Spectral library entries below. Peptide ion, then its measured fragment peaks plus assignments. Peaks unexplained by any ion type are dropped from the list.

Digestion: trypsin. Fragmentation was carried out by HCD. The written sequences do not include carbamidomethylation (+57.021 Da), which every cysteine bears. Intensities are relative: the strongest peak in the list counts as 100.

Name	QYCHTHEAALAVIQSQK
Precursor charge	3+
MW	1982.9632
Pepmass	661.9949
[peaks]
(275.172 10) (y2);(362.203 25) (y3);(405.158 12) (b6-18^2+);(470.174 30) (b7-17^2+);(473.233 9) (y4-17)
(490.260 9) (y4);(505.202 20) (b8-18^2+);(505.692 44) (b8-17^2+);(514.203 20) (b8^2+);(540.718 23) (b9-18^2+)
(541.211 38) (b9-17^2+);(549.726 27) (b9^2+);(597.757 20) (b10-17^2+);(603.346 25) (y5);(606.271 15) (b10^2+)
(632.781 16) (b11-18^2+);(633.274 23) (b11-17^2+);(641.787 34) (b11^2+);(655.991 55) (precursor-18^3+);(656.324 100) (precursor-17^3+)
(702.404 40) (y6);(773.447 49) (y7);(886.537 13) (y8);(957.575 9) (y9)
Certainty: 99%

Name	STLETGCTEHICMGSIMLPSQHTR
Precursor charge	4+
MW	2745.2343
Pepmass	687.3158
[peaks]
(161.092 18) (a2);(171.076 9) (b2-18);(175.119 6) (y1);(187.144 5) (TL-28 internal);(189.087 24) (b2)
(215.139 13) (TL internal);(243.133 11) (LE internal);(276.166 4) (y2);(284.160 26) (b3-18);(302.172 4) (b3)
(344.181 3) (TLE internal);(354.183 2) (y6-18^2+);(363.187 28) (y6^2+);(403.217 2) (a4);(413.230 4) (y3)
(419.730 5) (y7^2+);(431.213 9) (b4);(450.209 2) (PSQH internal);(532.261 4) (b5);(541.283 4) (y4)
(628.316 13) (y5);(640.296 13) (y22^4+);(640.545 15) (y22^4+ iso1);(640.795 16) (y22^4+ iso2);(682.813 17) (precursor-18^4+)
(683.063 28) (precursor-17^4+);(683.313 20) (precursor-17^4+ iso1);(707.358 2) (y6-18);(708.346 5) (y6-17);(725.368 100) (y6)
(739.000 17) (y19^3+);(772.682 21) (y20^3+);(815.696 19) (y21^3+);(838.452 16) (y7);(853.391 17) (y22^3+)
(969.492 15) (y8);(1082.576 3) (y9)
Certainty: 99%

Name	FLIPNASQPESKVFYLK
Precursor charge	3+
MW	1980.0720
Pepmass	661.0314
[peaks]
(158.092 2) (NA-28 internal);(184.108 3) (PN-28 internal);(186.087 3) (NA internal);(199.108 1) (PE-28 internal);(212.103 19) (PN internal)
(216.098 2) (SQ internal);(216.134 2) (SK internal);(226.118 2) (QP internal);(227.103 3) (PE internal);(233.165 58) (a2)
(260.197 5) (y2);(261.159 71) (b2);(283.140 11) (PNA internal);(314.134 1) (PES internal);(370.172 4) (PNAS internal)
(374.244 13) (b3);(423.261 4) (y3);(442.230 6) (PESK internal);(498.231 7) (PNASQ internal);(536.618 19) (y14^3+)
(536.952 22) (y14^3+ iso1);(541.297 2) (PESKV internal);(570.328 3) (y4);(574.314 11) (y15^3+);(663.355 2) (y11^2+)
(669.394 2) (y5);(688.367 3) (PESKVF internal);(698.879 2) (y12^2+);(755.899 4) (y13^2+);(756.397 4) (y13^2+ iso1)
(795.914 3) (y14-17^2+);(804.423 100) (y14^2+);(860.966 17) (y15^2+);(861.467 21) (y15^2+ iso1);(884.522 2) (y7)
(1110.617 17) (y9);(1221.653 2) (y10-17);(1325.711 4) (y11);(1396.752 2) (y12)
Certainty: 99%

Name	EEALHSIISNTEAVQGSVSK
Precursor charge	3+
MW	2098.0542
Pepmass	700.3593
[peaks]
(171.113 13) (AV internal);(200.139 25) (VQ-28 internal);(201.087 11) (EA internal);(201.124 10) (SI internal);(202.082 11) (SN internal)
(216.134 11) (y2-18);(228.134 29) (VQ internal);(231.097 26) (a2);(234.145 47) (y2);(241.082 11) (b2-18)
(259.092 14) (b2);(333.213 13) (y3);(420.246 13) (y4);(477.266 70) (y5);(552.277 11) (a5)
(562.262 10) (b5-18);(580.278 19) (b5);(587.316 11) (y6-18);(588.297 30) (y6-17);(589.296 31) (b11-18^2+)
(598.300 21) (b11^2+);(605.325 65) (y6);(649.292 23) (b6-18);(653.817 24) (b12-18^2+);(662.823 21) (b12^2+)
(667.304 29) (b6);(689.342 22) (b13-18^2+);(694.355 53) (precursor-18^3+);(694.687 86) (precursor-17^3+);(698.340 24) (b13^2+)
(704.393 63) (y7);(747.875 13) (b14^2+);(762.378 38) (b7-18);(775.430 100) (y8);(780.386 25) (b7)
(875.462 24) (b8-18);(893.472 42) (b8);(904.471 49) (y9);(962.491 15) (b9-18);(980.506 12) (b9)
(1005.518 14) (y10);(1076.540 11) (b10-18);(1094.552 12) (b10)
Certainty: 99%